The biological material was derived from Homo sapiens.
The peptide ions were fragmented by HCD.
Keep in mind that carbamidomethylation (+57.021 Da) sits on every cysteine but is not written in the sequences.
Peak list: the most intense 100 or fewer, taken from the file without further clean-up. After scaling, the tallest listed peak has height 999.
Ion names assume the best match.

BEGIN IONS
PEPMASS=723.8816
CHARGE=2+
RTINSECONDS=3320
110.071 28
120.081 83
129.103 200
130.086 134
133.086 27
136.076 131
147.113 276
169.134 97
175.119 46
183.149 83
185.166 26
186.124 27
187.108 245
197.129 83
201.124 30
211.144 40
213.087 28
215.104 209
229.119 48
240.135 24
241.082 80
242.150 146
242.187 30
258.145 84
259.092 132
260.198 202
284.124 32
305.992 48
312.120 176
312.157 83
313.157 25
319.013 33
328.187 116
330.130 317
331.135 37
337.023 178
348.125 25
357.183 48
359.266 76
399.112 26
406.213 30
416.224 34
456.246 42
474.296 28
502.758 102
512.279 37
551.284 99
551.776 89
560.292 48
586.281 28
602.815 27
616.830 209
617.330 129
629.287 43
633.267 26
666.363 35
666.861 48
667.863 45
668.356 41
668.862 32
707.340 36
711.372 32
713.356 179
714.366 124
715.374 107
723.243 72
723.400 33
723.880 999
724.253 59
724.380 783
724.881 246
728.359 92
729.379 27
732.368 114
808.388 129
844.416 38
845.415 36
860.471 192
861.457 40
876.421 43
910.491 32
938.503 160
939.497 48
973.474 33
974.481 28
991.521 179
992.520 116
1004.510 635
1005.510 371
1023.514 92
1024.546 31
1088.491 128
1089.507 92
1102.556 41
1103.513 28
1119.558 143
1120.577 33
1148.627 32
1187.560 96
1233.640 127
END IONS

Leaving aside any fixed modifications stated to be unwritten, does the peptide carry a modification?
No modification to report.

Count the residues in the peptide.
12 residues.

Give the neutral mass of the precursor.
Computed: 1445.749 Da. Method: (m/z − 1.00728) × 2.

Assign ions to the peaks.
129.10 -> y1-H2O | 130.09 -> y1-NH3 | 147.11 -> y1 | 187.11 -> a2 | 215.10 -> b2 | 242.19 -> y2-H2O | 260.20 -> y2 | 328.19 -> b3 | 359.27 -> y3 | 456.25 -> b4 | 474.30 -> y4 | 551.28 -> y9-H2O++ | 551.78 -> y9-NH3++ | 560.29 -> y9++ | 616.83 -> y10++ | 617.33 -> y10++ 13C | 666.36 -> y11++ | 666.86 -> y11++ 13C | 723.88 -> precursor++ | 724.38 -> precursor++ 13C | 724.88 -> precursor++ 13C2 | 732.37 -> y6 | 844.42 -> b7 | 845.42 -> b7 13C | 860.47 -> y7 | 973.47 -> b8 | 974.48 -> b8 13C | 991.52 -> y8 | 992.52 -> y8 13C | 1088.49 -> b9 | 1102.56 -> y9-NH3 | 1119.56 -> y9 | 1187.56 -> b10

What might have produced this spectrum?
DVLQMKEEDVLK
How sure: 0.99

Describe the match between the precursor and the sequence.
The calculated value is m/z 723.8791, and the resulting error is +3.5 ppm.

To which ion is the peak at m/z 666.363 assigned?
Ion: y11++. m/z: 666.363. Corresponds to the last 11 residues (VLQMKEEDVLK), charge 2+.

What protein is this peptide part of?
Small ribosomal subunit protein uS2B (RPSA2, A0A8I5KQE6), residues 6 to 17 (shared; other genes: 1).